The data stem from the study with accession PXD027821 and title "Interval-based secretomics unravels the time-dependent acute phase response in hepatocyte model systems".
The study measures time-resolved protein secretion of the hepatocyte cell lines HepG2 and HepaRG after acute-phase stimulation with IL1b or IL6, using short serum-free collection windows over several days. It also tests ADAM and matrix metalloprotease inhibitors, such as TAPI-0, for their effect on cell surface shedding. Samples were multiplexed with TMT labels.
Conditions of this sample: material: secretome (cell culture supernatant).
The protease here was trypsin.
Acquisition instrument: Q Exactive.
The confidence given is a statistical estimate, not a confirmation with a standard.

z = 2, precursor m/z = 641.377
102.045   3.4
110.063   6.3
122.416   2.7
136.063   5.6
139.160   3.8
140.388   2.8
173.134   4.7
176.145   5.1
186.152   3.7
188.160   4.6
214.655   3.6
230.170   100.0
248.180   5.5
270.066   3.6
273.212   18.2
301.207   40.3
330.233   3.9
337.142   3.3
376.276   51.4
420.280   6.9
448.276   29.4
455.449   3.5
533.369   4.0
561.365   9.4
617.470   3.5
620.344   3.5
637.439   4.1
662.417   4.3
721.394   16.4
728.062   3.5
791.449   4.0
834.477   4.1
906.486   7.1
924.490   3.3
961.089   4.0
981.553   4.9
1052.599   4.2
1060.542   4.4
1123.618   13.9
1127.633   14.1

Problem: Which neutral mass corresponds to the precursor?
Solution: Result 1280.739 Da; calc: (m/z − 1.00728) × 2.

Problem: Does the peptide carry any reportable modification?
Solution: Yes, this peptide has a TMT 6/10/11-plex tag on the N-terminus and a TMT 6/10/11-plex tag on K7.

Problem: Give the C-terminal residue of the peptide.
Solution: Lysine, i.e. K.

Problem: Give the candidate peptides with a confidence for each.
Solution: (tmt)-AFITEDK(tmt) - 0.99

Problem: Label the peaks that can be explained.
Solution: 230.170 = tag ion, 273.212 = a1, 301.207 = b1, 376.276 = y1, 420.280 = a2, 448.276 = b2, 533.369 = a3, 561.365 = b3, 620.344 = y3, 721.394 = y4, 791.449 = b5, 834.477 = y5, 906.486 = b6, 981.553 = y6

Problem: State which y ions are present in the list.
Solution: y1, y3, y4, y5 and y6.